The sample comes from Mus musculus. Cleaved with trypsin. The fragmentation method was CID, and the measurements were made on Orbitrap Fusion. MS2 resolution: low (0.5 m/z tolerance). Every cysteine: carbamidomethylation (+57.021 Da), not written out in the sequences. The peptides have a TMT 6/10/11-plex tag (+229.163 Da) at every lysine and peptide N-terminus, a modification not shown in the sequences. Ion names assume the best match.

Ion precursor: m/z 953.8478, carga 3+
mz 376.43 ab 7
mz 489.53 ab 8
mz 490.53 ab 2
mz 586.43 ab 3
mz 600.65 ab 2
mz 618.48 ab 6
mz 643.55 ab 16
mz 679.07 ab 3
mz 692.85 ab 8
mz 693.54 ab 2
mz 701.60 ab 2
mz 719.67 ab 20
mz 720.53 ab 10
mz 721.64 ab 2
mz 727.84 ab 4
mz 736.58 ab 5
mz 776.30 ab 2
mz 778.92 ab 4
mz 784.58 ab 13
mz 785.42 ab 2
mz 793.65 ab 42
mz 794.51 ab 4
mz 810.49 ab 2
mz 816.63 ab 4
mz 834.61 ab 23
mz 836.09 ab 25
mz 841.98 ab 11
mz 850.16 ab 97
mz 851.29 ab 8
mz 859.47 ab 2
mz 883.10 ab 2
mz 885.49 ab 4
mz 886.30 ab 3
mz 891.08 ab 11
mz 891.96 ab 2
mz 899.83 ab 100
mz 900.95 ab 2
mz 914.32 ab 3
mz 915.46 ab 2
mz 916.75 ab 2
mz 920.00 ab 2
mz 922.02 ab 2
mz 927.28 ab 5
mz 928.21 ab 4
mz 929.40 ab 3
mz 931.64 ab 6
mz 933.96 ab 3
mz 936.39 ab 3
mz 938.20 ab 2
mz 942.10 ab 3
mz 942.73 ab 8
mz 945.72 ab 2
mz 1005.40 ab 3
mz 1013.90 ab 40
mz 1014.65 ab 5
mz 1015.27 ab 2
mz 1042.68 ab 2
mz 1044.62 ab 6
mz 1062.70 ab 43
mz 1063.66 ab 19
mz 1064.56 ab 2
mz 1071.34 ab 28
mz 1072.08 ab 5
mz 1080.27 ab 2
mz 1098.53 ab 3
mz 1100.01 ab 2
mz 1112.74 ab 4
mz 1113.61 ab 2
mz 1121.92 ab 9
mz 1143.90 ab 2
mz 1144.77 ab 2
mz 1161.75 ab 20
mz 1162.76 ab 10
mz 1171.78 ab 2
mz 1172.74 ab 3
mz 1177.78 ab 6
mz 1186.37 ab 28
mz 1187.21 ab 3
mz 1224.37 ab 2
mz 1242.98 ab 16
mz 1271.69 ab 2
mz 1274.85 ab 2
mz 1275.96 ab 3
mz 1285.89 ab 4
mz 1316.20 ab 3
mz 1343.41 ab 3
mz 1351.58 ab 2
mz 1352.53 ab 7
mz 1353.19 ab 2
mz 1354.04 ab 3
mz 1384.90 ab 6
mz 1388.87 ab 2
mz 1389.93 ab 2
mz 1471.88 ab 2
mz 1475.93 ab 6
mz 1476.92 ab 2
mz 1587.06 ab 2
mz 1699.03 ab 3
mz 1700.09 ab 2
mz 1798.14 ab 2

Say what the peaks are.
y_1+ +K at 376.43, y_2+ +L at 489.53, y_3+ +E at 618.48, y_4+ +T at 719.67, y_5+ +D at 834.61, y_7+ +ID at 1062.70, y_8+ +V at 1161.75, y_9+ +L at 1274.85, y_10+ +N at 1388.87, y_11+ +S at 1475.93, b_6+ at 1042.68, b_7+ +E at 1171.78, b_7++ at 586.43, b_8+ +N at 1285.89, b_9+ +V at 1384.90, b_10+ +S at 1471.88, b_10++ at 736.58, b_11++ +N at 793.65, b_12+ +L at 1699.03, b_12++ at 850.16, b_13+ +V at 1798.14, b_13++ at 899.83, b_15++ +ID at 1013.90, b_16++ +D at 1071.34, b_17++ +T at 1121.92, b_18++ +E at 1186.37, b_19++ +L at 1242.98, y_5-H2O+ at 816.63, y_6-H2O+ at 931.64, y_13-H2O++ at 836.09, b_11-H2O++ at 784.58, a_3+ or b_8++ at 643.55, y_2+ 13C at 490.53, y_4+ 13C at 720.53, y_7+ 13C at 1063.66, y_8+ 13C at 1162.76, y_10+ 13C at 1389.93, y_11+ 13C at 1476.92, b_12+ 13C at 1700.09

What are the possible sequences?
1) WRVENQENVSNLVIDDTELK (confidence 0.99)

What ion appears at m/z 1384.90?
The ion b_9+ gives the peak at m/z 1384.90; it corresponds to the first 9 residues (WRVENQENV), charge 1+.

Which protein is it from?
Adenylyl cyclase-associated protein 1 (Cap1, P40124), residues 328 to 347.

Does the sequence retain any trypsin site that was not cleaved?
n = 1; after R2.

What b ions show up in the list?
b6, b7, b8, b9, b10, b11, b12, b13, b15, b16, b17, b18 and b19.